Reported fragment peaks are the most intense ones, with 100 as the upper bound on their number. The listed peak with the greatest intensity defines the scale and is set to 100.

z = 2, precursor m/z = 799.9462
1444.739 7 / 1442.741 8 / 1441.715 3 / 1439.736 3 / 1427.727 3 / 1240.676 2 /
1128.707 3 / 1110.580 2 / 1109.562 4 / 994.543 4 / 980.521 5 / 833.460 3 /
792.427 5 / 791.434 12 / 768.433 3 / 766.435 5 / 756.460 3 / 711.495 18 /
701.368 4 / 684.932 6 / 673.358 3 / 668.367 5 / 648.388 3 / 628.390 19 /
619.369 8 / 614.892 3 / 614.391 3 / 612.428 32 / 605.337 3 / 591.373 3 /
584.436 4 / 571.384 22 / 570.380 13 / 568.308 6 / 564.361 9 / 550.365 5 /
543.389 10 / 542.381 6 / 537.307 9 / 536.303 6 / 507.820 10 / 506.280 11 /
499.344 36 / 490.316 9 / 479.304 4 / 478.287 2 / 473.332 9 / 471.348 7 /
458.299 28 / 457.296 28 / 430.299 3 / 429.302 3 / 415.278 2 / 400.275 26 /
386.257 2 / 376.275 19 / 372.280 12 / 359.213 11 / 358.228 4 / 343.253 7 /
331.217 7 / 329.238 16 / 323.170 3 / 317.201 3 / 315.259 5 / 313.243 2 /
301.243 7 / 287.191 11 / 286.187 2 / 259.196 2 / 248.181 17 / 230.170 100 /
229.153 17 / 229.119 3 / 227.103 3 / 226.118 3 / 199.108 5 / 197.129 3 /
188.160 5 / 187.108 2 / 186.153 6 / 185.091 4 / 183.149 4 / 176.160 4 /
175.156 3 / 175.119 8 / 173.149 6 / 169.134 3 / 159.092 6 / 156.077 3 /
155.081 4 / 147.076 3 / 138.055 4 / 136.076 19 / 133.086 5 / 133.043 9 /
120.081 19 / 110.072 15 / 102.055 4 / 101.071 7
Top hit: [+229.1629]-EFIFIDDK[+229.1629]N - 0.45; alternatively another sequence or form - 0.55
Observed mass: 1597.878 Da
Marked peaks: 490.316: y2, 605.337: y3, 833.460: y5, 980.521: y6, 1240.676: y8, 359.213: b1, 506.280: b2, 619.369: b3, 766.435: b4, 994.543: b6, 1109.562: b7, 331.217: a1, 478.287: a2, 591.373: a3, 791.434: p-NH3++, 102.055: E immonium, 120.081: F immonium, 230.170: tag ion

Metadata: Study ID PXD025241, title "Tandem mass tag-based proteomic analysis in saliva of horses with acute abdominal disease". The origin of the sample is Equus caballus. Conditions of this sample: material: saliva; mixed conditions: acute abdominal disease and healthy horses with pooled internal standard. Protease used: trypsin. Instrument = Q Exactive Plus.